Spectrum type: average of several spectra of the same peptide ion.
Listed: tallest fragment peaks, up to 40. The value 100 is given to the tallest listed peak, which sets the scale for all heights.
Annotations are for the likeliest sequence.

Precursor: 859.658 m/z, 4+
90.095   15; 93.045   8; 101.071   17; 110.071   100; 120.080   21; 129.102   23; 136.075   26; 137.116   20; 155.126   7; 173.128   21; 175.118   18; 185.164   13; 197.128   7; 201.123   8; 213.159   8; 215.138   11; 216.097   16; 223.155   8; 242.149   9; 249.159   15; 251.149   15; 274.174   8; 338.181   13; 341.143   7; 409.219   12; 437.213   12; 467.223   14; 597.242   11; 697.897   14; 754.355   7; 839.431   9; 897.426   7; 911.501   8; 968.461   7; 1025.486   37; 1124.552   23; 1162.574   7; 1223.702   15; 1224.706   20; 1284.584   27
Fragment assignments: y_1 175.118, y_2 338.181, y_3 467.223, y_7 897.426, y_8 968.461, y_9 1025.486, y_10 1124.552, y_11 1284.584, a_3 216.097, int(TL-H2O) 197.128, int(TL) 215.138, int(LH-CO) 223.155, int(LH) 251.149, int(GELH) 437.213, imm(H) 110.071, imm(Y) 136.075
Peptide candidates: {"ADGAM[Oxidation]DAGNM[Oxidation]LKPALARGELHC[Carbamidomethyl]VGATTLDEYR": "90%"}
Molecular formula: C142H231N43O50S3; Monoisotopic mass: 3434.6017 Da; Cleavages seen: 8 of 31; Species: Escherichia coli

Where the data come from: The sample is from Escherichia coli. Fragmentation by HCD.